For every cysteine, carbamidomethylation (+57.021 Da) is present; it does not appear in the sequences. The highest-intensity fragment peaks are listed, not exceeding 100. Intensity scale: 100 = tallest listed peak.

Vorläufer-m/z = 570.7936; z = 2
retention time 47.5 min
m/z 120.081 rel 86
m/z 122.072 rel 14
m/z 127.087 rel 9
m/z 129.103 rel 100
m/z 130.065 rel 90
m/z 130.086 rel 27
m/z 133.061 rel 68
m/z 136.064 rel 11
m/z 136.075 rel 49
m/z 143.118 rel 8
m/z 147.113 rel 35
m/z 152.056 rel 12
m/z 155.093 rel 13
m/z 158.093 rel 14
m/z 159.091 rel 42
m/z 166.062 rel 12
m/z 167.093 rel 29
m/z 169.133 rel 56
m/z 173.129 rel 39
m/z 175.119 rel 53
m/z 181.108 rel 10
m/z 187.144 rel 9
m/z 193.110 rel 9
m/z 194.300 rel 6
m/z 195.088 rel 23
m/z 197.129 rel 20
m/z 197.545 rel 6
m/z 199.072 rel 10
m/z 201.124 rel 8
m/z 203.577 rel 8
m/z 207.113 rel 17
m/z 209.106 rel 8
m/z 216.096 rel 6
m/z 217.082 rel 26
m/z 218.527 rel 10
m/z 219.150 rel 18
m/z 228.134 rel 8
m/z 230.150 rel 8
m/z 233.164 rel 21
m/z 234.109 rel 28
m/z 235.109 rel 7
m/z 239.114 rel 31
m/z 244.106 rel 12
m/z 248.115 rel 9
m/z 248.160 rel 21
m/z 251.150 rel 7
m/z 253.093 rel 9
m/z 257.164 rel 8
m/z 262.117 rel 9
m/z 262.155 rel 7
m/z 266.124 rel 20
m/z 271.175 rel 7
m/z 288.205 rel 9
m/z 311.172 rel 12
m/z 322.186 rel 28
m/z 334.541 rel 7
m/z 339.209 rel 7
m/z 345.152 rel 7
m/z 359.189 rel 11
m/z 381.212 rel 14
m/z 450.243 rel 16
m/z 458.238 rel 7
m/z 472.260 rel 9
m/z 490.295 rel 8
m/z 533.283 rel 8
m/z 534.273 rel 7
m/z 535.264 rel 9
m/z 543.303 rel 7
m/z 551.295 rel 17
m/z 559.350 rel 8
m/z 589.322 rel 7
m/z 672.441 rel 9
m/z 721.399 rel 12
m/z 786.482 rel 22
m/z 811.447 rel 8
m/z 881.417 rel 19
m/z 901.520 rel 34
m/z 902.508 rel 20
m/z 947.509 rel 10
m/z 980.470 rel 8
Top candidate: LAHQTLGWTN
Match confidence: 99%
Not ruled out: -
Modified residues: none; Formula: C51H77N15O15; Calculated monoisotopic mass: 1139.5724 Da; Matched intensity: 17%; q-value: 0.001; From protein: 2-octaprenyl-6-methoxyphenol hydroxylase (ubiH, B4F0P1); Residues: 381-390; Order not fixed by the main ion series: L1-H3, L6-G7
Annotation: 133.061 is y1, 234.109 is y2, 322.186 is b3, 450.243 is b4, 551.295 is b5, 721.399 is b7, 216.096 is y2-18, 217.082 is y2-17, 533.283 is b5-18, 534.273 is b5-17, 159.091 is Imm-W

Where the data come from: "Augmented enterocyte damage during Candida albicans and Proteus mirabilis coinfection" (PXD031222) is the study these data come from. The study's record names Candida albicans and Proteus mirabilis HI4320. Conditions of this sample: strain: HI4320; medium: KBM cell culture medium; treatment: none (unconditioned medium); time: 5 h. Digestion: trypsin. Run on Q Exactive HF.